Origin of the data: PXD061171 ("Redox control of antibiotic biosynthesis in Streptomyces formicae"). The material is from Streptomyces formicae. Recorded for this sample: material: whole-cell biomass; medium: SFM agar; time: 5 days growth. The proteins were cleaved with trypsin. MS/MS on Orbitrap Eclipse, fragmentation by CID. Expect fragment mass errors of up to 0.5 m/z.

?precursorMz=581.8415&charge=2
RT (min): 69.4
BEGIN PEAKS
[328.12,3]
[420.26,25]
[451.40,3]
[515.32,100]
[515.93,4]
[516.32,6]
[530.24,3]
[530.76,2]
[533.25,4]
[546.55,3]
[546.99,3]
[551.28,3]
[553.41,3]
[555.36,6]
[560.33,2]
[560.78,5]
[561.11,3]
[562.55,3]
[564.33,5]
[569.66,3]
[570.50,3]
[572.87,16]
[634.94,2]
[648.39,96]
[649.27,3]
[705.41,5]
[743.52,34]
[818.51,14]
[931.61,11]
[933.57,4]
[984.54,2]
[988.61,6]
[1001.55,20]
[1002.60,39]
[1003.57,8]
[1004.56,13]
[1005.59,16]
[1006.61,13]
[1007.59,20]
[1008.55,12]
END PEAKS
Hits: {"(+304.21)-DLDGIIGR": 0.99}
Modifications: a TMTpro tag on the N-terminus
Backbone bonds with an ion: 7 of 7
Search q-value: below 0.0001
Source protein: Acyl-CoA:diacylglycerol acyltransferase (KY5_0218c, A0A291Q153)
Neutral mass: 1161.668 Da
Stretches of unproven order: none
Peak annotations:
y5 515.32
b3 648.39
y7 743.52
b1 420.26
precursor-H2O++ 572.87
b5 818.51
b6 931.61
b7 988.61
b4 705.41
b2 533.25
b3 isotope 649.27